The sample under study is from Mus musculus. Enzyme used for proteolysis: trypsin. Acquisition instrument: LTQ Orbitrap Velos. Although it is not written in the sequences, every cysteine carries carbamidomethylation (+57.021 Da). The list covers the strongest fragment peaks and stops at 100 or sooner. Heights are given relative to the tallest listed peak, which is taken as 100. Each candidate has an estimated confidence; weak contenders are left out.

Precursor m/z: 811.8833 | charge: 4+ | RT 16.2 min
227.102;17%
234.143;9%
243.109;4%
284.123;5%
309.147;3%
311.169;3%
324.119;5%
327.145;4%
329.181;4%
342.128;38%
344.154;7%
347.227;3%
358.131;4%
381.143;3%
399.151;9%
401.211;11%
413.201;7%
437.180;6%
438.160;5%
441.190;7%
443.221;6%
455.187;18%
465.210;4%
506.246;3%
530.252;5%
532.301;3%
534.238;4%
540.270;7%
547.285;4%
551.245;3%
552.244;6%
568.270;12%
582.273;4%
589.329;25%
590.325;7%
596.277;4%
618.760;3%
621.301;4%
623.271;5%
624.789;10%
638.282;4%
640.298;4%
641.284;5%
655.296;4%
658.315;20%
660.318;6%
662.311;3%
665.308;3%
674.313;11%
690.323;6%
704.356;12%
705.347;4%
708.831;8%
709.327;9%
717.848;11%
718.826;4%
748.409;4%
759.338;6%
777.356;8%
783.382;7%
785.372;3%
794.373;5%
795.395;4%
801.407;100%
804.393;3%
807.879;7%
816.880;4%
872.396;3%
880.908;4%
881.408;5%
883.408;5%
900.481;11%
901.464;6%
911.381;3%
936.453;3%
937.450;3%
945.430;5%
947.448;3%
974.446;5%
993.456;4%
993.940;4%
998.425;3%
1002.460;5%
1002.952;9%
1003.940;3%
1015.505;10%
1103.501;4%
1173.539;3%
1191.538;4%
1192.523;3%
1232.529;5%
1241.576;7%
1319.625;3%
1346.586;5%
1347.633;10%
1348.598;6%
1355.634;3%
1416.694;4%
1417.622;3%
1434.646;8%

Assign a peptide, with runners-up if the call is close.
KAEGGSQPGAGGGHGVSPTQEGGPEDVPDGGQISK (secure)

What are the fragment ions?
227.102 (int(PE)), 234.143 (y2+), 243.109 (int(GGQ)), 284.123 (int(GPE)), 311.169 (b3-H2O+), 324.119 (int(PED-H2O)), 329.181 (b3+), 342.128 (int(PED)), 347.227 (y3+), 358.131 (int(DGGQ)), 399.151 (int(GPED)), 401.211 (y8++), 443.221 (b5+), 455.187 (int(PDGGQ)), 530.252 (b6+), 532.301 (y5+), 568.270 (int(PDGGQI)), 589.329 (y6+), 596.277 (b14++), 621.301 (y12++), 624.789 (b15++), 640.298 (b7-H2O+), 641.284 (b7-NH3+), 658.315 (b7+), 665.308 (b16-H2O++), 674.313 (b16++), 704.356 (y7+), 708.831 (b17-H2O++), 709.327 (b17-NH3++), 717.848 (b17++), 783.382 (y8-H2O+), 794.373 (b9-H2O+), 801.407 (y8+), 807.879 (b19-H2O++), 816.880 (b19++), 872.396 (b20-NH3++), 880.908 (b20++), 881.408 (b20++ 13C), 883.408 (b10+), 900.481 (y9+), 936.453 (b21-H2O++), 945.430 (b21++), 993.456 (b23-H2O++), 993.940 (b23-NH3++), 1002.460 (b23++), 1015.505 (y10+), 1173.539 (b14-H2O+), 1191.538 (b14+), 1241.576 (y12+), 1347.633 (b16+), 1348.598 (b30-NH3++), 1355.634 (y14+), 1417.622 (b17-NH3+), 1434.646 (b17+)

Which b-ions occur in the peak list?
b3, b5, b6, b7, b10, b14, b15, b16, b17, b19, b20, b21 and b23.

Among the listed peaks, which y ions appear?
y2, y3, y5, y6, y7, y8, y9, y10, y12 and y14.